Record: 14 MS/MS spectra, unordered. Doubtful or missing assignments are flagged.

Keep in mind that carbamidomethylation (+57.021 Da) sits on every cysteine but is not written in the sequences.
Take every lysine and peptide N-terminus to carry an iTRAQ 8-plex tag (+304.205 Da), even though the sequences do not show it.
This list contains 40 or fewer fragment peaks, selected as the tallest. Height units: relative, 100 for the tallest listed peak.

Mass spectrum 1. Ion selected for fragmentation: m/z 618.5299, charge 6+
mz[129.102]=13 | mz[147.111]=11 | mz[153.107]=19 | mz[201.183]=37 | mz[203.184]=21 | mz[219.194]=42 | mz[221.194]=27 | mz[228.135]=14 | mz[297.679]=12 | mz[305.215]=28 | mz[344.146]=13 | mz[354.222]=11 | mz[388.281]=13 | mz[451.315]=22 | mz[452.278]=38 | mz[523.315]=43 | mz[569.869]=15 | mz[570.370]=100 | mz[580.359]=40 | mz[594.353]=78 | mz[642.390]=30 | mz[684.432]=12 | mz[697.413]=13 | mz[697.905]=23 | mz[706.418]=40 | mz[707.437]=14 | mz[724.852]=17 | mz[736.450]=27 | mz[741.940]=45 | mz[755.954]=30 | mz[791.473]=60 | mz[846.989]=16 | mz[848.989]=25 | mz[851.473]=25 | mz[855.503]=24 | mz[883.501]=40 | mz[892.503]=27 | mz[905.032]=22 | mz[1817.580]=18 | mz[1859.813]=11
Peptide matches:
  FAALKLDDVDSIVQAVQKDGVEK via the M+1 peak 99%
Formula: C138[13C]28H278N40[15N]4O49 | Calculated mass: 3704.1435 Da | Observed mass: 3705.136 Da (M+1 peak) | Order not shown by the fragments: L6-D7, Q14-A15, G20-V21
Fragment ions:
mz[129.102]=13 none | mz[147.111]=11 none | mz[153.107]=19 none | mz[201.183]=37 none | mz[203.184]=21 none | mz[219.194]=42 none | mz[221.194]=27 none | mz[228.135]=14 int. VQ | mz[297.679]=12 none | mz[305.215]=28 cleaved tag | mz[344.146]=13 int. LDD | mz[354.222]=11 none | mz[388.281]=13 none | mz[451.315]=22 y1 | mz[452.278]=38 b1 | mz[523.315]=43 b2 | mz[569.869]=15 none | mz[570.370]=100 b5^2 | mz[580.359]=40 y2 | mz[594.353]=78 b3 | mz[642.390]=30 y6^2 | mz[684.432]=12 b7^2 | mz[697.413]=13 y7-H2O^2 | mz[697.905]=23 y7-NH3^2 | mz[706.418]=40 y7^2 | mz[707.437]=14 b4 | mz[724.852]=17 none | mz[736.450]=27 y4 | mz[741.940]=45 b8^2 | mz[755.954]=30 y8^2 | mz[791.473]=60 b9^2 | mz[846.989]=16 y10-NH3^2 | mz[848.989]=25 b10^2 | mz[851.473]=25 y5 | mz[855.503]=24 y10^2 | mz[883.501]=40 b11-H2O^2 | mz[892.503]=27 b11^2 | mz[905.032]=22 y11^2 | mz[1817.580]=18 none | mz[1859.813]=11 none

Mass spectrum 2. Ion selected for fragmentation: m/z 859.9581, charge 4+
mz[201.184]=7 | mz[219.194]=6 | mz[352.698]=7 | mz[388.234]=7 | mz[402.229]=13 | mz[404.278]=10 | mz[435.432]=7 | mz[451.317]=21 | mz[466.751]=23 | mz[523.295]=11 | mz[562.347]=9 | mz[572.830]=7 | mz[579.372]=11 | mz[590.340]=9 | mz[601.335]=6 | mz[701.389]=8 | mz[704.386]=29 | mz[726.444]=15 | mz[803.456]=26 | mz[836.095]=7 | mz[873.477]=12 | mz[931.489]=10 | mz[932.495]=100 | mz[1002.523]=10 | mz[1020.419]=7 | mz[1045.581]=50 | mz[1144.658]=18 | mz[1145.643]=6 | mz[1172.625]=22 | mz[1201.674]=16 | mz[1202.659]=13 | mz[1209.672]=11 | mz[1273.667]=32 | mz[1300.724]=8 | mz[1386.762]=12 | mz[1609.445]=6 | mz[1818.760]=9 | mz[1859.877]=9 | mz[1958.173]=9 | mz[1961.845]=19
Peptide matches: no reliable match
Observed mass: 3435.803 Da

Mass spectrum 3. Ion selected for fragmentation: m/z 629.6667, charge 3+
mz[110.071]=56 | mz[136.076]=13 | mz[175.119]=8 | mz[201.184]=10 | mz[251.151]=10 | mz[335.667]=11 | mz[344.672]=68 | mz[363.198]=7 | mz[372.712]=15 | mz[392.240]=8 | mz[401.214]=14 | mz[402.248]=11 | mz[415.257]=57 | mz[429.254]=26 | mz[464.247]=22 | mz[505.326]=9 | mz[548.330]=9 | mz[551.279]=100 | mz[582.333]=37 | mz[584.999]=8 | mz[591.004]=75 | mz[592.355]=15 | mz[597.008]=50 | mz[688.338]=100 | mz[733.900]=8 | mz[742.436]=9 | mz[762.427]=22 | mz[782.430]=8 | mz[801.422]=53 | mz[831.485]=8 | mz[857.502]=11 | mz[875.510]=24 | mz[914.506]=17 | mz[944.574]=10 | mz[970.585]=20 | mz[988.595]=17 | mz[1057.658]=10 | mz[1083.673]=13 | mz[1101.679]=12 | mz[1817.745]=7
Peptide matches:
  SLSTS(+79.97)LLLHSTSTR 65%
  SLST(+79.97)SLLLHSTSTR 30%
Positional isomers that this scan does not fully resolve.
Observed mass: 1885.978 Da
Fragment ions (first sequence):
mz[110.071]=56 Imm-H | mz[136.076]=13 none | mz[175.119]=8 y1 | mz[201.184]=10 none | mz[251.151]=10 int. LH | mz[335.667]=11 y6-H2O^2 | mz[344.672]=68 y6^2 | mz[363.198]=7 y3 | mz[372.712]=15 none | mz[392.240]=8 none | mz[401.214]=14 y7^2 | mz[402.248]=11 none | mz[415.257]=57 none | mz[429.254]=26 none | mz[464.247]=22 y4 | mz[505.326]=9 b2 | mz[548.330]=9 none | mz[551.279]=100 y5 | mz[582.333]=37 none | mz[584.999]=8 none | mz[591.004]=75 none | mz[592.355]=15 b3 | mz[597.008]=50 parent-H3PO4^3 | mz[688.338]=100 y6 | mz[733.900]=8 none | mz[742.436]=9 none | mz[762.427]=22 b5-H3PO4 | mz[782.430]=8 none | mz[801.422]=53 y7 | mz[831.485]=8 none | mz[857.502]=11 none | mz[875.510]=24 b6-H3PO4 | mz[914.506]=17 y8 | mz[944.574]=10 none | mz[970.585]=20 none | mz[988.595]=17 b7-H3PO4 | mz[1057.658]=10 none | mz[1083.673]=13 none | mz[1101.679]=12 b8-H3PO4 | mz[1817.745]=7 none

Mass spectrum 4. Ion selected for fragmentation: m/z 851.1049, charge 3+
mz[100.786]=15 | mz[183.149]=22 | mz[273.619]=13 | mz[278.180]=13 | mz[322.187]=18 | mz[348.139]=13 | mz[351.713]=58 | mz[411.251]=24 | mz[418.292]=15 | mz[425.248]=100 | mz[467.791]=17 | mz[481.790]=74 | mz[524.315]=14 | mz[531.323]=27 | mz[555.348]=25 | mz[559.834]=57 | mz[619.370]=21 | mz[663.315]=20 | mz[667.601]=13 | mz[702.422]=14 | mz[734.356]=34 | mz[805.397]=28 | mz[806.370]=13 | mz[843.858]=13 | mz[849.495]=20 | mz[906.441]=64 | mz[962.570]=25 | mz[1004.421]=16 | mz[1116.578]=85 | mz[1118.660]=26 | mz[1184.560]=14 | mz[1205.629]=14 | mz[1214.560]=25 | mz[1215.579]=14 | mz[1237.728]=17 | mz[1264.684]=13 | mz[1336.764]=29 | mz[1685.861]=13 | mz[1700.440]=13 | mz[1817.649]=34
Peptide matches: unidentified
Observed mass: 2550.293 Da

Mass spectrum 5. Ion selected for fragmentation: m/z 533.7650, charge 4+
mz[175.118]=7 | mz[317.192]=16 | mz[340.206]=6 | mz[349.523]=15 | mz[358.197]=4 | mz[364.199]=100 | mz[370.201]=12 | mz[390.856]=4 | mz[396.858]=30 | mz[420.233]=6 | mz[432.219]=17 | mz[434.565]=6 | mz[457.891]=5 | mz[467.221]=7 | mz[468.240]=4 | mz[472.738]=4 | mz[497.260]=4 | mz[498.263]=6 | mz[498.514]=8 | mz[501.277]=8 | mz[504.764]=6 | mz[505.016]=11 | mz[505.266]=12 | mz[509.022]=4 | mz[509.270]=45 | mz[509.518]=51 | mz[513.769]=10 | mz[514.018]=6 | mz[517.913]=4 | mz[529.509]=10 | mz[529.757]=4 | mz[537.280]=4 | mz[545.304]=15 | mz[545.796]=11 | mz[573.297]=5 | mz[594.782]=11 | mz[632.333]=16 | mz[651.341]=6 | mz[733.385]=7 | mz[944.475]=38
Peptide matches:
  SRTS(+79.97)RTDPNTSLDAAR 35%
  S(+79.97)RTSRTDPNTSLDAAR 30%
  SRT(+79.97)SRTDPNTSLDAAR 15%
  SRTSRT(+79.97)DPNTSLDAAR 10%
Positional isomers that this scan does not fully resolve.
Observed mass: 2131.031 Da
Fragment ions (first sequence):
mz[175.118]=7 y1 | mz[317.192]=16 y3 | mz[340.206]=6 none | mz[349.523]=15 none | mz[358.197]=4 y7-H2O^2 | mz[364.199]=100 none | mz[370.201]=12 none | mz[390.856]=4 none | mz[396.858]=30 b7^3 | mz[420.233]=6 none | mz[432.219]=17 y4 | mz[434.565]=6 none | mz[457.891]=5 none | mz[467.221]=7 b9^3 | mz[468.240]=4 none | mz[472.738]=4 y9^2 | mz[497.260]=4 none | mz[498.263]=6 none | mz[498.514]=8 none | mz[501.277]=8 none | mz[504.764]=6 none | mz[505.016]=11 none | mz[505.266]=12 none | mz[509.022]=4 none | mz[509.270]=45 parent-H3PO4^4 | mz[509.518]=51 parent-H3PO4^4 M+1 | mz[513.769]=10 none | mz[514.018]=6 none | mz[517.913]=4 none | mz[529.509]=10 parent-NH3^4 | mz[529.757]=4 parent-NH3^4 M+1 | mz[537.280]=4 b6^2 | mz[545.304]=15 y5 | mz[545.796]=11 b7-H3PO4^2 | mz[573.297]=5 none | mz[594.782]=11 b7^2 | mz[632.333]=16 y6 | mz[651.341]=6 b9-H3PO4^2 | mz[733.385]=7 y7 | mz[944.475]=38 y9

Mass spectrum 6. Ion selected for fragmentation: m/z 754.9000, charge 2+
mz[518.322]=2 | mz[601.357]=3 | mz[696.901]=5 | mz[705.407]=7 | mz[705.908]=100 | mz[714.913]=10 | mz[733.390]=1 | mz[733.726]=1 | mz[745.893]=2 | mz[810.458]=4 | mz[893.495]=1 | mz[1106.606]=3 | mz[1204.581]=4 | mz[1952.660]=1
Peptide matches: unknown
Observed mass: 1507.785 Da

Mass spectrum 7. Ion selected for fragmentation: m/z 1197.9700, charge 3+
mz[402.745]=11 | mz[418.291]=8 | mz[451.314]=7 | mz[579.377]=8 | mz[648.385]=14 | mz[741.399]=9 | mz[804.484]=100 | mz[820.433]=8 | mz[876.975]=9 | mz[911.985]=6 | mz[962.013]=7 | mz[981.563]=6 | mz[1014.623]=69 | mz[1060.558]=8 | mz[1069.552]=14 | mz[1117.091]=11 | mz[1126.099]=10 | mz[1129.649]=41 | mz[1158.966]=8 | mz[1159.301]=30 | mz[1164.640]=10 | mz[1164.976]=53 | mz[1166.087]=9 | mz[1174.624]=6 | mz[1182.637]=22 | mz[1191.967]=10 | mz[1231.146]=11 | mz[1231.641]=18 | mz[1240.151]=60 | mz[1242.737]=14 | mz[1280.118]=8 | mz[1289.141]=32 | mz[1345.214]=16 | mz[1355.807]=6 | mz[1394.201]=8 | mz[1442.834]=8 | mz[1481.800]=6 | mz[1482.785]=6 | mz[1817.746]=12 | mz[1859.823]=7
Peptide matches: not identified
Observed mass: 3590.888 Da

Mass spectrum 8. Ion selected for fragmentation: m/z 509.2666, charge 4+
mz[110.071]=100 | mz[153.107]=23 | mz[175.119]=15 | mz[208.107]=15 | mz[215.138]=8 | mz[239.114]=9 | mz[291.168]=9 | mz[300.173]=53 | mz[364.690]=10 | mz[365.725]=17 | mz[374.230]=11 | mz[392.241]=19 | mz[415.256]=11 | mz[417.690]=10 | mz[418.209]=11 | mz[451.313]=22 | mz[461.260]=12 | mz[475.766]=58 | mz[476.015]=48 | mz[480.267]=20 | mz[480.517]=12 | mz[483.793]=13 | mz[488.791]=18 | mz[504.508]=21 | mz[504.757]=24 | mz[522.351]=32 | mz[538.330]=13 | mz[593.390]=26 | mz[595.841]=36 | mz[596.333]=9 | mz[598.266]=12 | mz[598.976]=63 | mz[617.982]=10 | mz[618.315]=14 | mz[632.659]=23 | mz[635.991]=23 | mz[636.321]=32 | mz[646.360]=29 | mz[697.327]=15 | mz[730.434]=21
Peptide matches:
  SSS(+79.97)PTDVFVHAAK 70%
  SS(+79.97)SPTDVFVHAAK 25%
Positional isomers that this scan does not fully resolve.
Observed mass: 2033.037 Da
Fragment ions (first sequence):
mz[110.071]=100 Imm-H | mz[153.107]=23 none | mz[175.119]=15 none | mz[208.107]=15 none | mz[215.138]=8 none | mz[239.114]=9 none | mz[291.168]=9 none | mz[300.173]=53 none | mz[364.690]=10 none | mz[365.725]=17 y4^2 | mz[374.230]=11 none | mz[392.241]=19 b1 | mz[415.256]=11 y5^2 | mz[417.690]=10 none | mz[418.209]=11 none | mz[451.313]=22 y1 | mz[461.260]=12 b2-H2O | mz[475.766]=58 none | mz[476.015]=48 none | mz[480.267]=20 none | mz[480.517]=12 none | mz[483.793]=13 none | mz[488.791]=18 y6^2 | mz[504.508]=21 none | mz[504.757]=24 parent-H2O^4 | mz[522.351]=32 y2 | mz[538.330]=13 y7^2 | mz[593.390]=26 y3 | mz[595.841]=36 y8^2 | mz[596.333]=9 y8^2 M+1 | mz[598.266]=12 none | mz[598.976]=63 none | mz[617.982]=10 none | mz[618.315]=14 none | mz[632.659]=23 none | mz[635.991]=23 none | mz[636.321]=32 none | mz[646.360]=29 y9^2 | mz[697.327]=15 none | mz[730.434]=21 y4

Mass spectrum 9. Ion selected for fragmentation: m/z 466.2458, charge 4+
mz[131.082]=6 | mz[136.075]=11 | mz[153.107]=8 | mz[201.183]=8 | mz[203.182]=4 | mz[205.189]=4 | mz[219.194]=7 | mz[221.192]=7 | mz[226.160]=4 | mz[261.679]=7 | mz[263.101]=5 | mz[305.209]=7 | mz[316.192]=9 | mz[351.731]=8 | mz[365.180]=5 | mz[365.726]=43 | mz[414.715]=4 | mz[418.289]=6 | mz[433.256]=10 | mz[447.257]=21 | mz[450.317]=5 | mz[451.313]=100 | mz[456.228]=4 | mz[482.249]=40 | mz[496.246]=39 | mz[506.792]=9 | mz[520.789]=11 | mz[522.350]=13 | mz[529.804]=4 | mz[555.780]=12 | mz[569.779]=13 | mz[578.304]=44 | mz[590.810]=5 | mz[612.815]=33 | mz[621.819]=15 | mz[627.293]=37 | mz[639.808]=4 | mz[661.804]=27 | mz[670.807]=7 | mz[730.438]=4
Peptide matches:
  RTS(+79.97)VYFDSAK 75%
  RT(+79.97)SVYFDSAK 25%
Positional isomers that this scan does not fully resolve.
Observed mass: 1860.954 Da
Fragment ions (first sequence):
mz[131.082]=6 none | mz[136.075]=11 Imm-Y | mz[153.107]=8 none | mz[201.183]=8 none | mz[203.182]=4 none | mz[205.189]=4 none | mz[219.194]=7 none | mz[221.192]=7 none | mz[226.160]=4 y1^2 | mz[261.679]=7 y2^2 | mz[263.101]=5 int. FD | mz[305.209]=7 cleaved tag | mz[316.192]=9 b3-H3PO4^2 | mz[351.731]=8 none | mz[365.180]=5 b3^2 | mz[365.726]=43 b4-H3PO4^2 | mz[414.715]=4 b4^2 | mz[418.289]=6 none | mz[433.256]=10 none | mz[447.257]=21 b5-H3PO4^2 | mz[450.317]=5 none | mz[451.313]=100 y1 | mz[456.228]=4 none | mz[482.249]=40 none | mz[496.246]=39 b5^2 | mz[506.792]=9 none | mz[520.789]=11 b6-H3PO4^2 | mz[522.350]=13 y2 | mz[529.804]=4 none | mz[555.780]=12 none | mz[569.779]=13 b6^2 | mz[578.304]=44 b7-H3PO4^2 | mz[590.810]=5 none | mz[612.815]=33 none | mz[621.819]=15 b8-H3PO4^2 | mz[627.293]=37 b7^2 | mz[639.808]=4 none | mz[661.804]=27 b8-H2O^2 | mz[670.807]=7 b8^2 | mz[730.438]=4 b4-H3PO4

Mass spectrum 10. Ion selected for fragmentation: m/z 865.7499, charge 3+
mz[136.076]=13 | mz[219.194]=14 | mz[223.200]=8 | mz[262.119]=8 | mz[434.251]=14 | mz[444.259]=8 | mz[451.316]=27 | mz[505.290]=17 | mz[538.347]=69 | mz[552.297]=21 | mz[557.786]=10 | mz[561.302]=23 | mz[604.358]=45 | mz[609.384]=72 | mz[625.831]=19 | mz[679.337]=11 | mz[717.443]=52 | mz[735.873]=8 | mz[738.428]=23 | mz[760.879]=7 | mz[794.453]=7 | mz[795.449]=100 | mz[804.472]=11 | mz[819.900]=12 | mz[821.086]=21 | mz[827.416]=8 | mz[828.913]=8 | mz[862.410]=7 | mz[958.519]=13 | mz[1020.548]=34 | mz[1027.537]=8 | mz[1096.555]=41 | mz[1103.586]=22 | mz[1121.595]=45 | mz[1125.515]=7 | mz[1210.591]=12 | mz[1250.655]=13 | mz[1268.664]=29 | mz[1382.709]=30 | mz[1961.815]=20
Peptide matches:
  EAVLSTDTFNSS(+79.97)YGEASK via the M+1 peak 85%
  EAVLSTDTFN(+0.98)SS(+79.97)YGEASK 5%
  EAVLSTDTFNS(+79.97)SYGEASK via the M+1 peak 5%
Formula: C95[13C]14H173N26[15N]2O42P | Calculated mass: 2593.2410 Da | Observed mass: 2594.228 Da (M+1 peak) | Order not shown by the fragments: T6-D7
Fragment ions (first sequence):
mz[136.076]=13 Imm-Y | mz[219.194]=14 none | mz[223.200]=8 none | mz[262.119]=8 int. FN | mz[434.251]=14 b1 | mz[444.259]=8 none | mz[451.316]=27 y1 | mz[505.290]=17 b2 | mz[538.347]=69 y2 | mz[552.297]=21 none | mz[557.786]=10 y8-H3PO4^2 | mz[561.302]=23 none | mz[604.358]=45 b3 | mz[609.384]=72 y3 | mz[625.831]=19 none | mz[679.337]=11 none | mz[717.443]=52 b4 | mz[735.873]=8 none | mz[738.428]=23 y4 | mz[760.879]=7 none | mz[794.453]=7 none | mz[795.449]=100 y5 | mz[804.472]=11 b5 | mz[819.900]=12 none | mz[821.086]=21 none | mz[827.416]=8 none | mz[828.913]=8 none | mz[862.410]=7 none | mz[958.519]=13 y6 | mz[1020.548]=34 b7 | mz[1027.537]=8 y7-H3PO4 | mz[1096.555]=41 none | mz[1103.586]=22 b8-H2O | mz[1121.595]=45 b8 | mz[1125.515]=7 y7 | mz[1210.591]=12 none | mz[1250.655]=13 b9-H2O | mz[1268.664]=29 b9 | mz[1382.709]=30 b10 | mz[1961.815]=20 none

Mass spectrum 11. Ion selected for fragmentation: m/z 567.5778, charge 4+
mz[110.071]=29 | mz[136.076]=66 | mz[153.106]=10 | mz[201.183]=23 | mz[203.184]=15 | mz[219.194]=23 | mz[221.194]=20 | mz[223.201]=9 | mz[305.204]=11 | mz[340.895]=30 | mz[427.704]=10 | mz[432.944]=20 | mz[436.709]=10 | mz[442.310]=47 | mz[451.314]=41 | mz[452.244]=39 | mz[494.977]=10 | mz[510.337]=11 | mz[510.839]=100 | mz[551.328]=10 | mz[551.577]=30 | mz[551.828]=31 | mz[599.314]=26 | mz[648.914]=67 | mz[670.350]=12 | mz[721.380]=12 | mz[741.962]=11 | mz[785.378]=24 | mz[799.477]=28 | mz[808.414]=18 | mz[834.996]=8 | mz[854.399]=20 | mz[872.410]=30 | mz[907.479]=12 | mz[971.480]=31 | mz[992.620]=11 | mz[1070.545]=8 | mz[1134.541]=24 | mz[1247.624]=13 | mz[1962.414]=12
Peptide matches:
  M(+15.99)FADSVYLHKK 99%
Formula: C83[13C]21H167N24[15N]3O26S | Calculated mass: 2266.2912 Da | Observed mass: 2266.282 Da | Order not shown by the fragments: none
Fragment ions:
mz[110.071]=29 Imm-H | mz[136.076]=66 Imm-Y | mz[153.106]=10 none | mz[201.183]=23 none | mz[203.184]=15 none | mz[219.194]=23 none | mz[221.194]=20 none | mz[223.201]=9 none | mz[305.204]=11 none | mz[340.895]=30 y3^3 | mz[427.704]=10 none | mz[432.944]=20 y5^3 | mz[436.709]=10 none | mz[442.310]=47 y2^2 | mz[451.314]=41 y1 | mz[452.244]=39 b1 | mz[494.977]=10 y7^3 | mz[510.337]=11 none | mz[510.839]=100 y3^2 | mz[551.328]=10 none | mz[551.577]=30 parent-CH4SO^4 | mz[551.828]=31 parent-CH4SO^4 M+1 | mz[599.314]=26 b2 | mz[648.914]=67 y5^2 | mz[670.350]=12 b3 | mz[721.380]=12 b4-CH4SO | mz[741.962]=11 y7^2 | mz[785.378]=24 b4 | mz[799.477]=28 y8^2 | mz[808.414]=18 b5-CH4SO | mz[834.996]=8 y9^2 | mz[854.399]=20 b5-H2O | mz[872.410]=30 b5 | mz[907.479]=12 b6-CH4SO | mz[971.480]=31 b6 | mz[992.620]=11 none | mz[1070.545]=8 b7-CH4SO | mz[1134.541]=24 b7 | mz[1247.624]=13 b8 | mz[1962.414]=12 none

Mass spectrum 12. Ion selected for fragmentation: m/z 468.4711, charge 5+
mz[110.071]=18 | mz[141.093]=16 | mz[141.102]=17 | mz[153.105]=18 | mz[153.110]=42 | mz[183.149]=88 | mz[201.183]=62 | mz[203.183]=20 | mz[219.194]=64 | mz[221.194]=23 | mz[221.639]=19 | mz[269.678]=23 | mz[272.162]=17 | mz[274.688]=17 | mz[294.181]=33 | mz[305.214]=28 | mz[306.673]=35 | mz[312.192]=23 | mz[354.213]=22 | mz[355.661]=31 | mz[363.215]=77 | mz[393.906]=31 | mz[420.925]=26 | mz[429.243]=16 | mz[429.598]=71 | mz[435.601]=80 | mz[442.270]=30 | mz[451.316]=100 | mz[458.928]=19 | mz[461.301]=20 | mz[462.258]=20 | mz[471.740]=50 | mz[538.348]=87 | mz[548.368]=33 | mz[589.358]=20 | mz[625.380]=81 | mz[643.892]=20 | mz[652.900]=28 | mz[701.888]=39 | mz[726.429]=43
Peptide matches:
  HTS(+79.97)LFKPITSSK 90%
  HT(+79.97)SLFKPITSSK 10%
Positional isomers that this scan does not fully resolve.
Formula: C82[13C]21H173N25[15N]3O30P | Calculated mass: 2337.3226 Da | Observed mass: 2337.319 Da | Order not shown by the fragments: L4-K6, P7-I8
Fragment ions (first sequence):
mz[110.071]=18 Imm-H | mz[141.093]=16 none | mz[141.102]=17 none | mz[153.105]=18 none | mz[153.110]=42 none | mz[183.149]=88 none | mz[201.183]=62 none | mz[203.183]=20 none | mz[219.194]=64 none | mz[221.194]=23 none | mz[221.639]=19 b1^2 | mz[269.678]=23 y2^2 | mz[272.162]=17 b2^2 | mz[274.688]=17 none | mz[294.181]=33 int. PIT-H2O | mz[305.214]=28 cleaved tag | mz[306.673]=35 b3-H3PO4^2 | mz[312.192]=23 int. PIT | mz[354.213]=22 none | mz[355.661]=31 b3^2 | mz[363.215]=77 b4-H3PO4^2 | mz[393.906]=31 none | mz[420.925]=26 none | mz[429.243]=16 none | mz[429.598]=71 none | mz[435.601]=80 none | mz[442.270]=30 b1 | mz[451.316]=100 y1 | mz[458.928]=19 none | mz[461.301]=20 none | mz[462.258]=20 none | mz[471.740]=50 none | mz[538.348]=87 y2 | mz[548.368]=33 none | mz[589.358]=20 none | mz[625.380]=81 y3 | mz[643.892]=20 none | mz[652.900]=28 b6-H3PO4^2 | mz[701.888]=39 b6^2 | mz[726.429]=43 y4

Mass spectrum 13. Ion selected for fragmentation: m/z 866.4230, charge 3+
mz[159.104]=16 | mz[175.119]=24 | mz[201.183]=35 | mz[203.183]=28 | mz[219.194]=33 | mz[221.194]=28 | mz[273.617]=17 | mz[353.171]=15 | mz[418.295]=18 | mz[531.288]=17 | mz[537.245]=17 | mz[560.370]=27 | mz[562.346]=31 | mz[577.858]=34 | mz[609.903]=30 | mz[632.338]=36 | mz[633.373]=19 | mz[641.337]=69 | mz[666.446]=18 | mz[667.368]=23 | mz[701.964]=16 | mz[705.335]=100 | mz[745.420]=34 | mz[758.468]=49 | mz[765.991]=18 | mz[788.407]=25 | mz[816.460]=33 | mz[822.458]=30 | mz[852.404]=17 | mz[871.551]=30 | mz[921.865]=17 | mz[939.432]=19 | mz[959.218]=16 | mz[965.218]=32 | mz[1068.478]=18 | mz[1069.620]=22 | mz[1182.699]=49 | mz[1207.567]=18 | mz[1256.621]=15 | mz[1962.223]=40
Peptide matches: no reliable match
Observed mass: 2596.247 Da

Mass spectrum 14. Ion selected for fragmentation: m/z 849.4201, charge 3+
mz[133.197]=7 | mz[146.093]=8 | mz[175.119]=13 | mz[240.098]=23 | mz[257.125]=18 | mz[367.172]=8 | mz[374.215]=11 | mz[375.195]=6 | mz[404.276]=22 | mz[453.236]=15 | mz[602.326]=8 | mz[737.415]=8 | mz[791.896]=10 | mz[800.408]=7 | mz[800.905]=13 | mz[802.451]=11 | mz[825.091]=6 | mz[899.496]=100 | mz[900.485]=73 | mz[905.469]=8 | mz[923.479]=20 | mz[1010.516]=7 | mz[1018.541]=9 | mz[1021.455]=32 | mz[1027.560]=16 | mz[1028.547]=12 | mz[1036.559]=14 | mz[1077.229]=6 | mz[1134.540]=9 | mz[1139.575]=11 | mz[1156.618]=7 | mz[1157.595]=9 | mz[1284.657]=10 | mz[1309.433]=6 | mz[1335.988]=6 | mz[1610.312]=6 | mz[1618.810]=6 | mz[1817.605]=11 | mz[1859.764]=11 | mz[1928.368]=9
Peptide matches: no reliable match
Observed mass: 2545.238 Da

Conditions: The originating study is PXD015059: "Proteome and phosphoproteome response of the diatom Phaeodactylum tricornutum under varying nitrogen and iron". The specimen is from Phaeodactylum tricornutum. Instrument for these spectra: LTQ Orbitrap Velos.